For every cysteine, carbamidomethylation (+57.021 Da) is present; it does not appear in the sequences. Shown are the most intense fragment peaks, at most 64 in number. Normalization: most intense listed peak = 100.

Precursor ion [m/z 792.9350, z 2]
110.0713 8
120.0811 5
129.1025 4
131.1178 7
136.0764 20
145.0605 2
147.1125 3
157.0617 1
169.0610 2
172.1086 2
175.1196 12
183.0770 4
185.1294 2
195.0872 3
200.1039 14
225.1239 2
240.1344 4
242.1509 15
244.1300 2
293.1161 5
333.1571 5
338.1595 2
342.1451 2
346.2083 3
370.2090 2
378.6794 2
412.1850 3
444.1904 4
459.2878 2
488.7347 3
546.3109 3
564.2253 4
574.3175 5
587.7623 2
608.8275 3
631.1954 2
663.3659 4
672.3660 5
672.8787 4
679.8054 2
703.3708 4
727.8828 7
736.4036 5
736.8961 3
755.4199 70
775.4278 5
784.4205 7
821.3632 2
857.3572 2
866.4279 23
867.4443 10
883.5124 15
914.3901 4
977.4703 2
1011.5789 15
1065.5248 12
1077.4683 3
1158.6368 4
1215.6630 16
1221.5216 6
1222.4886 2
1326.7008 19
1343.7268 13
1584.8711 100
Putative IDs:
1. LQQGFQKPAQAVNR, probability 99%
Modifications: none
Chemical formula: C69H113N23O20
Calculated mass: 1583.8532 Da
Precursor error: +1.4 ppm
Cleavages seen: 8 of 13
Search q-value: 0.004
Measured neutral mass: 1583.855 Da
Termini: one end was not made by the enzyme
Order not fixed by the main ion series: P8-N13
Explained peaks: 120.0811 = imm F, 175.1196 = y1, 225.1239 = b2-NH3, 242.1509 = b2, 333.1571 = internal QGF, 370.2090 = b3, 672.3660 = y12(2+), 727.8828 = y13-NH3(2+), 736.4036 = y13(2+), 755.4199 = y7, 784.4205 = p-NH3(2+), 883.5124 = y8, 1011.5789 = y9, 1158.6368 = y10, 1215.6630 = y11, 1326.7008 = y12-NH3, 1343.7268 = y12, 1584.8711 = p

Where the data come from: The sample was taken from Enterobacter cloacae. The sample: strain: ATCC 23355; material: cell lysate; extract: streptavidin enrichment of click-labelled proteins. The proteins were cleaved with trypsin. The spectra were recorded on Q Exactive Plus. Note that fragments of known charge are reported as if singly charged.